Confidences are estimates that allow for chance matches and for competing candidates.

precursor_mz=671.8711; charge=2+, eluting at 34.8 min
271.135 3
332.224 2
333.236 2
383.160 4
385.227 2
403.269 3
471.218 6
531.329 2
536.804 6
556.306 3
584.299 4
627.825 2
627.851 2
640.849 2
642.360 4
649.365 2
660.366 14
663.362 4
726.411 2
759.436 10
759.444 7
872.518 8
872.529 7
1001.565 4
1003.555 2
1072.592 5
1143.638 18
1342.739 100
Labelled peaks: y2 +K[Carbamidomethyl]K = 332.224, y3 +A = 403.269, y4 +Q = 531.329, y5 +E = 660.366, y6 +V = 759.436, y7 +I = 872.518, y8 +E = 1001.565, y9 +A = 1072.592, y9 2+ = 536.804, y10 +A = 1143.638, b3 +AQA = 271.135, b5 +AE = 471.218, b6 +I = 584.299, y5-H2O = 642.360, a6 = 556.306, precursor-NH3 2+ = 663.362
Top hit: AQAAEIVEQAK[Carbamidomethyl]K (70%); AQAAEIVEQAKK[Carbamidomethyl] (5%)
Observed mass: 1341.728 Da

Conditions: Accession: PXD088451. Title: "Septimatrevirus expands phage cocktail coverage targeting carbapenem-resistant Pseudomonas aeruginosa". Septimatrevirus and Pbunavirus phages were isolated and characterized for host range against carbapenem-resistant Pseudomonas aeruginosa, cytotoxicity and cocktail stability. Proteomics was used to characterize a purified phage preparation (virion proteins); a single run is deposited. Cleaved with trypsin. Acquired on timsTOF HT.